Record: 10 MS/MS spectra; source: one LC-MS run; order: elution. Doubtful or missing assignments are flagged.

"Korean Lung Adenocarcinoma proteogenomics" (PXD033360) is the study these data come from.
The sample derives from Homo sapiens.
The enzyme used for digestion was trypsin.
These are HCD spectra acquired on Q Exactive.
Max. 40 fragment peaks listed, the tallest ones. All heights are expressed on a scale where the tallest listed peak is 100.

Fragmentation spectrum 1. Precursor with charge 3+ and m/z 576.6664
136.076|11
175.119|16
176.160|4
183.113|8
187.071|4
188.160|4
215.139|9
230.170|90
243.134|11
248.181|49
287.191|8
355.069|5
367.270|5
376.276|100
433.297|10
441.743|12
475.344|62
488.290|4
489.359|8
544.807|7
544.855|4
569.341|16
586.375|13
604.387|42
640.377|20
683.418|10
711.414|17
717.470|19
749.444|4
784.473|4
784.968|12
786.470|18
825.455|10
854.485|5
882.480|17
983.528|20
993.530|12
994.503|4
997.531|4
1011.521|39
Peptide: VRALEAANGELEVK[+229.1629] (prob. 99%)
Precursor mass error: -0.4 ppm | Source protein: Keratin, type I cytoskeletal 19 (KRT19, P08727)
Peak identities:
y1: 376.276
cleaved tag: 230.170
y2: 475.344
y3: 604.387
b10: 1011.521
a10: 983.528
b6: 640.377
y4: 717.470
b9: 882.480
b7: 711.414
b5: 569.341
y3-18: 586.375
b9^2+: 441.743
internal LE: 243.134
a7: 683.418
b8: 825.455
internal LE-28: 215.139
y8^2+: 544.807
a9: 854.485
b10-17: 994.503
internal GE: 187.071

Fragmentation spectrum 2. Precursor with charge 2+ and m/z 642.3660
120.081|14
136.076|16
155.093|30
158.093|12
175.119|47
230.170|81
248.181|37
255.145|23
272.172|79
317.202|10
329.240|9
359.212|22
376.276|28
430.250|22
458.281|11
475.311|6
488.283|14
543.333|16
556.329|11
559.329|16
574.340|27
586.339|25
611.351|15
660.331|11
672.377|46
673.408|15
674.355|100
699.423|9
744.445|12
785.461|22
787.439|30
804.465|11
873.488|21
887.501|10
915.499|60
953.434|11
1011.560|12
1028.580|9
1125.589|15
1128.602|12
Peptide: [+229.1629]-EALELPEPR at M+1 (prob. 99%)
Source protein: Zinc finger FYVE domain-containing protein 26 (ZFYVE26, Q68DK2)
Peak identities:
cleaved tag: 230.170
y2: 272.172
y1: 175.119
b4: 672.377
y2-17: 255.145
b5: 785.461
b2: 430.250
b1: 359.212
b3: 543.333
y5: 611.351
y1-17: 158.093
b7: 1011.560

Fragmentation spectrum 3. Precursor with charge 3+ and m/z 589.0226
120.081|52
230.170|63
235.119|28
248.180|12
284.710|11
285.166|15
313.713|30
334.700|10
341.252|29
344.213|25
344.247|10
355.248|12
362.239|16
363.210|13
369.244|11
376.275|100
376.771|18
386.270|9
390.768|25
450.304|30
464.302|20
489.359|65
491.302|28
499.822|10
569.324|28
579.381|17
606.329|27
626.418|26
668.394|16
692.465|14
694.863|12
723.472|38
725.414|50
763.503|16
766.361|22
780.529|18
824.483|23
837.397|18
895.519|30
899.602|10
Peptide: [+229.1629]-NPQVGVAFPHIK[+229.1629] (prob. 99%)
Precursor mass error: +0.4 ppm | Source protein: X-ray repair cross-complementing protein 5 (XRCC5, P13010)
Peak identities:
y1: 376.275
y2: 489.359
cleaved tag: 230.170
imm(F): 120.081
b5: 725.414
y4: 723.472
y3^2+: 313.713
b7: 895.519
internal PH: 235.119
b3: 569.324
y3: 626.418
b1: 344.213
b6: 824.483
b4: 668.394
y4^2+: 362.239

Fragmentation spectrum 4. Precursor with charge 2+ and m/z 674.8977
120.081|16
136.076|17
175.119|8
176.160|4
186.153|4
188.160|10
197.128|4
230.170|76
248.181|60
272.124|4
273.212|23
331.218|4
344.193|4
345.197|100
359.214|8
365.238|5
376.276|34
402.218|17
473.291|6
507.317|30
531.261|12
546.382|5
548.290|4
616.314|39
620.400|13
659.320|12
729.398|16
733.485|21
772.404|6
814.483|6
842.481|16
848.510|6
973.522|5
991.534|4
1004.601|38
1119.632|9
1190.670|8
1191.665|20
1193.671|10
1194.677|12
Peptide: [+229.1629]-N[+0.9840]GVDLLMK[+229.1629] (prob. 99%)
Precursor mass error: -2.2 ppm
Peak identities:
b1: 345.197
cleaved tag: 230.170
b4: 616.314
y7: 1004.601
y1: 376.276
y2: 507.317
y4: 733.485
b2: 402.218
b6: 842.481
b5: 729.398
y3: 620.400
a3: 473.291
a6: 814.483
y5: 848.510
b7: 973.522
internal GVD: 272.124

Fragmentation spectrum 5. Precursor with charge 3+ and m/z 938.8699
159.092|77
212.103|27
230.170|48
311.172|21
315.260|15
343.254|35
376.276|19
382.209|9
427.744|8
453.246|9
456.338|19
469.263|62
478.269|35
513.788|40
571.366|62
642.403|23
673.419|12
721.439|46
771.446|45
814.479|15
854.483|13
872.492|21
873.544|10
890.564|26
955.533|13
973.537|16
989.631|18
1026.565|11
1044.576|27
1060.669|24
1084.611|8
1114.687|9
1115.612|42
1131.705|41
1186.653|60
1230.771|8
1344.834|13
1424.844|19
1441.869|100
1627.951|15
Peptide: [+229.1629]-LIDAETTAAAWPNVAAVSITGRK[+229.1629] at M+1 (prob. 99%)
Source protein: Triokinase/FMN cyclase (TKFC, Q3LXA3)
Peak identities:
y12: 1441.869
imm(W): 159.092
b3: 571.366
b10: 1186.653
cleaved tag: 230.170
y12^2+: 721.439
b5: 771.446
b9: 1115.612
y9: 1131.705
b1: 343.254
b8: 1044.576
internal PN: 212.103
y6: 890.564
y8: 1060.669
b4: 642.403
b6: 872.492
internal PNV: 311.172
y12-17: 1424.844
y1: 376.276
b2: 456.338
y7: 989.631
b7: 973.537
y13: 1627.951
a1: 315.260
y13^2+: 814.479
b7-18: 955.533
b6-18: 854.483
y4-17: 673.419
b8-18: 1026.565
y6-17: 873.544
internal PNVAA: 453.246
internal PNVA: 382.209
y9-17: 1114.687
y10: 1230.771

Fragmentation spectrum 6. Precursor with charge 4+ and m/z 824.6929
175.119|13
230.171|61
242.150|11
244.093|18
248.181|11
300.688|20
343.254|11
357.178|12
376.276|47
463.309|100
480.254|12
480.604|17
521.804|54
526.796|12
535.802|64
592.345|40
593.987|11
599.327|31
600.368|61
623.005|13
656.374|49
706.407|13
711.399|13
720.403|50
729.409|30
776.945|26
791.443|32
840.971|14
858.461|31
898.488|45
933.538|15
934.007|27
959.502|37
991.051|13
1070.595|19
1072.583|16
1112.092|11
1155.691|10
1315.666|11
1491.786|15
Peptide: [+229.1629]-LREFASHLQQLQDALNELTEEHSK[+229.1629] at M+1 (prob. 99%)
Source protein: Nuclear mitotic apparatus protein 1 (NUMA1, Q14980)
Peak identities:
y2: 463.309
b7^2+: 535.802
cleaved tag: 230.171
y3: 600.368
b10^2+: 720.403
b9^2+: 656.374
y1: 376.276
b13^2+: 898.488
b8^2+: 592.345
y6: 959.502
b13^3+: 599.327
y5: 858.461
y4: 729.409
b14^2+: 934.007
b11^2+: 776.945
y3^2+: 300.688
b7: 1070.595
internal QD: 244.093
b10^3+: 480.604
y7: 1072.583
b6: 933.538
b12^2+: 840.971
y4-18: 711.399
b14^3+: 623.005
b7-18^2+: 526.796
y6^2+: 480.254
internal LQD: 357.178
y9: 1315.666
b1: 343.254
internal LQ: 242.150
b17^2+: 1112.092

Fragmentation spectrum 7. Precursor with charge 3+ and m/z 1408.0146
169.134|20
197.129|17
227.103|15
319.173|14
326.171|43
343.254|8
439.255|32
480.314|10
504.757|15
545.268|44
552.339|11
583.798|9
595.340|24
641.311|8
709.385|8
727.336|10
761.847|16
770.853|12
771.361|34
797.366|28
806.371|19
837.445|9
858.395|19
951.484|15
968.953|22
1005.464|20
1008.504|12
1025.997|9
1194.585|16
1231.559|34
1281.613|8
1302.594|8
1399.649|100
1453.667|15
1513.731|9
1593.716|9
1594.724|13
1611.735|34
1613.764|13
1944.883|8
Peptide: [+229.1629]-LHDNQNGWSGDSAPVELILSDETLPAPEFSPEPESGR at M+2 (prob. 99%)
Source protein: Alpha-1B-glycoprotein (A1BG, P04217)
Peak identities:
y13: 1399.649
y5: 545.268
internal PVE: 326.171
y7: 771.361
y11: 1231.559
b13: 1611.735
internal PVEL: 439.255
b13-18^2+: 797.366
b3: 595.340
b16^2+: 968.953
internal PV-28: 169.134
y9: 1005.464
b13^2+: 806.371
y8: 858.395
internal PV: 197.129
b12-18^2+: 761.847
b8: 1194.585
internal PE: 227.103
b7^2+: 504.757
b11: 1453.667
b6: 951.484
y3: 319.173
b13-18 M+1: 1594.724
b12^2+: 770.853
b7: 1008.504
internal PVELI: 552.339
b2: 480.314
b11^2+: 727.336
b13-18: 1593.716
b5: 837.445
y29^2+: 1513.731
b9^2+: 641.311
y12: 1302.594
y18: 1944.883
b4: 709.385
b9: 1281.613
b1: 343.254

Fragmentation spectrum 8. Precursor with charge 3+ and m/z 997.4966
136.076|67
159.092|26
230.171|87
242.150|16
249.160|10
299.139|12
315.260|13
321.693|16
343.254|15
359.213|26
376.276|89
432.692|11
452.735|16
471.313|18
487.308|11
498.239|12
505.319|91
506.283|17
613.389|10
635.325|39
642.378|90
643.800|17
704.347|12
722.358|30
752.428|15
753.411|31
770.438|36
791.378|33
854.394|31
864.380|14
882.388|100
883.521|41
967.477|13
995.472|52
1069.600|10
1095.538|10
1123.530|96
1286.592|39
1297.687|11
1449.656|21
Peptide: [+229.1629]-EFESC[+57.0215]IQYYLENNWLQHEK[+229.1629] at M+2 (prob. 99%)
Source protein: Small ribosomal subunit protein mS29 (DAP3, P51398)
Peak identities:
b5: 882.388
b7: 1123.530
y2: 505.319
y3: 642.378
y1: 376.276
cleaved tag: 230.171
imm(Y): 136.076
b6: 995.472
y5: 883.521
b3: 635.325
b8: 1286.592
y4: 770.438
y4-17: 753.411
a5: 854.394
b4: 722.358
b1: 359.213
imm(W): 159.092
b9: 1449.656
b2: 506.283
y3^2+: 321.693
internal IQ: 242.150
y4-18: 752.428
b5-18: 864.380
a6: 967.477
b4-18: 704.347
y8: 1297.687
y2-18: 487.308
y6: 1069.600
a7: 1095.538

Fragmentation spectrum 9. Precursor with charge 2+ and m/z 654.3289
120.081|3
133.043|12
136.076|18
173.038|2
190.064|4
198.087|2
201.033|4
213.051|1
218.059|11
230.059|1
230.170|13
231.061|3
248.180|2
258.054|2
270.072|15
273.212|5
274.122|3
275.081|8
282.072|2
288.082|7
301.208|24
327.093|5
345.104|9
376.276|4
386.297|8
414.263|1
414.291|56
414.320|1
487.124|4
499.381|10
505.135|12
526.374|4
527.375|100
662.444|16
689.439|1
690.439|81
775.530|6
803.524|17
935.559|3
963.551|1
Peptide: [+229.1629]-ALLYLC[+57.0215]GGD[-18.0106]D (prob. 45%) or [+229.1629]-ALLYLC[+57.0215]GGDD[-18.0106] (prob. 45%)
Peak identities for the leading candidate:
b3: 527.375
b4: 690.439
b2: 414.291
b1: 301.208
imm(Y): 136.076
b5: 803.524
a4: 662.444
y3-18: 270.072
cleaved tag: 230.170
y5: 505.135
imm(C(cam)): 133.043
internal C[+57.0215]G: 218.059
a3: 499.381
y4: 345.104
internal C[+57.0215]GG: 275.081
a2: 386.297
y3: 288.082
a5: 775.530
y4-18: 327.093
a1: 273.212
y5-18: 487.124
internal C[+57.0215]G-28: 190.064
y2: 231.061
a6: 935.559
internal LC[+57.0215]: 274.122
y2-18: 213.051
b6: 963.551

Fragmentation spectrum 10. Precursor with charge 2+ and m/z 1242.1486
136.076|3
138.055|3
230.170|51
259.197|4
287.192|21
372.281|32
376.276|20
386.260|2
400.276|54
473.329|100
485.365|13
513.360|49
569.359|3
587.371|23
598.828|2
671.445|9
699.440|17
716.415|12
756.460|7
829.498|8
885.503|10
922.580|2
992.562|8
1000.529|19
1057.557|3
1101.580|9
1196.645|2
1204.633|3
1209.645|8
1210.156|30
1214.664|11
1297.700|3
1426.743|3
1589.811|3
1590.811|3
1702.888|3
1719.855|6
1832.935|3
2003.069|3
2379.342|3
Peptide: [+229.1629]-GIIWGEDTLM[+15.9949]EYLENPK[+229.1629] at M+1 (prob. 99%)
Source protein: Cytochrome c (CYCS, P99999)
Peak identities:
y2: 473.329
b2: 400.276
cleaved tag: 230.170
b3: 513.360
a2: 372.281
precursor-64^2+ M+1: 1210.156
y3: 587.371
b1: 287.192
y1: 376.276
b7: 1000.529
b4: 699.440
a3: 485.365
y4: 716.415
b9: 1214.664
b6: 885.503
b8: 1101.580
a4: 671.445
y6: 992.562
precursor-64^2+: 1209.645
y5: 829.498
b5: 756.460
y13-64: 1719.855
a1: 259.197
b10-64: 1297.700
imm(Y): 136.076
b11-64: 1426.743
b12-64 M+1: 1590.811
y8-64: 1204.633
b13-64: 1702.888
b12-64: 1589.811
y3-18: 569.359
b9-18: 1196.645